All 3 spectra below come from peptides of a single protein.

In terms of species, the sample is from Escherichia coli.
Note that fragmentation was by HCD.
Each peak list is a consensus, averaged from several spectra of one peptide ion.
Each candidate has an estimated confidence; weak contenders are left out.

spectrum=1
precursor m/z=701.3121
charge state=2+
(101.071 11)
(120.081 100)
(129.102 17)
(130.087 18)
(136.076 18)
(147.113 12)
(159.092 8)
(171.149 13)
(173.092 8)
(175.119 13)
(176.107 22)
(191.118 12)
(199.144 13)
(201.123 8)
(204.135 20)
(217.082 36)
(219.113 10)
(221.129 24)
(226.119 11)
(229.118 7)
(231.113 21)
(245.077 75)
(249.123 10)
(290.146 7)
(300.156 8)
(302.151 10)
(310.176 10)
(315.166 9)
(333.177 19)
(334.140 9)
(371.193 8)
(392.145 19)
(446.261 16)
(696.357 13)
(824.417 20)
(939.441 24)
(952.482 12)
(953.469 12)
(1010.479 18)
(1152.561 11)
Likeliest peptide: DEFADGASYLQ(deam)GK (very high)
Ions assigned: y1 = 147.113; y2 = 204.135; y3 = 333.177; y4 = 446.261; y6 = 696.357; y8 = 824.417; y9 = 939.441; y10 = 1010.479; b2 = 245.077; b3 = 392.145; y1-H2O = 129.102; y1-NH3 = 130.087; y3-H2O = 315.166; a2 = 217.082; int FA-CO = 191.118; int FA = 219.113; int LQ(deam)G = 300.156; int FAD = 334.140; imm F = 120.081; imm Y = 136.076

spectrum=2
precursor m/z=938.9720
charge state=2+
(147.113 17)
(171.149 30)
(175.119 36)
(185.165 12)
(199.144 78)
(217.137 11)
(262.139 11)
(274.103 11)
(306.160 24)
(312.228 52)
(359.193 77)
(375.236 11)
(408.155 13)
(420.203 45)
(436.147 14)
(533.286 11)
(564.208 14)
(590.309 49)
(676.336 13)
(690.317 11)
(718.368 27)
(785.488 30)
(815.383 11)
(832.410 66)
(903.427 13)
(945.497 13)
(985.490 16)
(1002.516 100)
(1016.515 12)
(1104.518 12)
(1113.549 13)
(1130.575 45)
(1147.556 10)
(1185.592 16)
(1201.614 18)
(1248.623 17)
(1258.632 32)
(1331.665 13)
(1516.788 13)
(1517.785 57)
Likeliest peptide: VVIVGC(triox)GAQGLNQGLNMR (very high)
Ions assigned: y1 = 175.119; y2 = 306.160; y3 = 420.203; y4 = 533.286; y5 = 590.309; y6 = 718.368; y7 = 832.410; y8 = 945.497; y9 = 1002.516; y10 = 1130.575; y11 = 1201.614; y12 = 1258.632; b2 = 199.144; b3 = 312.228; b7 = 676.336; y7-NH3 = 815.383; y9-NH3 = 985.490; y10-NH3 = 1113.549; a2 = 171.149

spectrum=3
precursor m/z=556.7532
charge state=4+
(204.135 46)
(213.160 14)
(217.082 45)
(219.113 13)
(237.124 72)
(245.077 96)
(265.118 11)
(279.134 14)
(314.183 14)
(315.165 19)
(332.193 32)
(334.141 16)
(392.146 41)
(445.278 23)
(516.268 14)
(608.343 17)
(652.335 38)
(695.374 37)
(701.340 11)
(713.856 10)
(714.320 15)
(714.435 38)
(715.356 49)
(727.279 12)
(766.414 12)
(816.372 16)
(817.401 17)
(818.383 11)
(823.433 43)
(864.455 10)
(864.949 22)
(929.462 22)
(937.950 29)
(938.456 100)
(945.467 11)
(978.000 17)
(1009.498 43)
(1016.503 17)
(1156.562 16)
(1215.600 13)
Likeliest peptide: C(cam)RFM(ox)GRDEFADGASYLQGK (very high)
Ions assigned: y2 = 204.135; y3 = 332.193; y4 = 445.278; y5 = 608.343; y6 = 695.374; y7 = 766.414; y8 = 823.433; y9 = 938.456; y10 = 1009.498; y11 = 1156.562; y3-H2O = 314.183; y3-NH3 = 315.165; int FAD = 334.141; int DEF = 392.146

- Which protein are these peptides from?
  Ketol-acid reductoisomerase (NADP(+)) (ilvC, P05793).

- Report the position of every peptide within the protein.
  CRFMGRDEFADGASYLQGK (20-38), DEFADGASYLQGK (26-38), VVIVGCGAQGLNQGLNMR (40-57).

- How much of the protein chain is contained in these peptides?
  Covered residues: 37/491 (8%).